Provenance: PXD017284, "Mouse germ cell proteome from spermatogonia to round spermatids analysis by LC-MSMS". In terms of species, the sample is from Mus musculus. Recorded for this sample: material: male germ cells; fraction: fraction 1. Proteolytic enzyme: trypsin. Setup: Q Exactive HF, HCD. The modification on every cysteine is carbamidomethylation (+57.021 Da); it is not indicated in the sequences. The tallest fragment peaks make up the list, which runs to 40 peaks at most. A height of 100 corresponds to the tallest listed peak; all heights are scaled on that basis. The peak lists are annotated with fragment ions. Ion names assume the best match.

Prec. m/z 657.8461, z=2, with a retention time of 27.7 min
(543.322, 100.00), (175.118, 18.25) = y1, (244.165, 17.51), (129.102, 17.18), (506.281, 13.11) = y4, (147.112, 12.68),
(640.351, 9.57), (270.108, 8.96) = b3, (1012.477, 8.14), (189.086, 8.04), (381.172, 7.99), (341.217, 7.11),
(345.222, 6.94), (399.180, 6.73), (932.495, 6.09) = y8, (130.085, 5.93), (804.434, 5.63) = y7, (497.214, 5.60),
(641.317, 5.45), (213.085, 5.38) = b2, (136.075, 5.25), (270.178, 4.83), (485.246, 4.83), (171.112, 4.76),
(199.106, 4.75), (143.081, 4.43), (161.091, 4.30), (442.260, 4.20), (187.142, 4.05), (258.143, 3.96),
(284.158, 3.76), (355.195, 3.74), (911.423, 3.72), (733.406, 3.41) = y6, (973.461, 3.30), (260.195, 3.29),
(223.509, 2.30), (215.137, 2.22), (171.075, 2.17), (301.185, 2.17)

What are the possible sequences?
DPGLQAQVPPHR
P(correct): 0.99

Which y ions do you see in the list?
y1, y4, y6, y7 and y8.

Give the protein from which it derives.
Uncharacterized protein (8030474K03Rik, Q8BZY1), residues 471 to 482.

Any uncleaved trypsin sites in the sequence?
None present.

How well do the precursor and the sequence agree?
The theoretical m/z is 657.8493, which gives an error of -4.9 ppm.